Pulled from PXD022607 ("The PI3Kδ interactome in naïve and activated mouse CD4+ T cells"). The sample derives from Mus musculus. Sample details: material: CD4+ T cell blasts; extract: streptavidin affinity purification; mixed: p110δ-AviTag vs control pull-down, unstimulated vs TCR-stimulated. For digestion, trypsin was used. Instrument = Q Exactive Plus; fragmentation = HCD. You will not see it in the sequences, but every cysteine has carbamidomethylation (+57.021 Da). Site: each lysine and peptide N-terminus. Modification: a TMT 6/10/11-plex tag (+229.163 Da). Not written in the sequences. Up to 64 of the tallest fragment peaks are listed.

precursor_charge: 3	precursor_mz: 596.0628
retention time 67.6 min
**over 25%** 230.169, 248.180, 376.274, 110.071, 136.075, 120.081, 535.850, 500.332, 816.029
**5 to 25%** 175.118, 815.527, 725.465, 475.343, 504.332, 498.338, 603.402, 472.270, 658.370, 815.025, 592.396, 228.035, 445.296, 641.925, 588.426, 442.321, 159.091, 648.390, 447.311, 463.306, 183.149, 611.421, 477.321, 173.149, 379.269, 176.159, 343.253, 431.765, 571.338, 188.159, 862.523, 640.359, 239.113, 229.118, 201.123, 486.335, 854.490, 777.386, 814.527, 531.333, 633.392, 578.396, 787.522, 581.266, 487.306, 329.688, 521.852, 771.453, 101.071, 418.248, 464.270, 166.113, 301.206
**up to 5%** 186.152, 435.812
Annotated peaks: {"230.169": "cleaved tag", "376.274": "y1", "535.850": "b6²⁺", "500.332": "b5²⁺", "504.332": "y2", "603.402": "y3", "592.396": "b7²⁺", "641.925": "b8²⁺", "379.269": "b3²⁺", "787.522": "y5", "487.306": "y2-NH3", "101.071": "imm. Q", "435.812": "b4²⁺"}
Candidates:
- GLKLEAIVQK	0.99
Monoisotopic mass: 1785.1696 Da | Mass error: -1.7 ppm | Bond coverage: 7 of 9 | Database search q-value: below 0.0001 | Measured neutral mass: 1785.167 Da | Order not shown by the fragments: G1-K3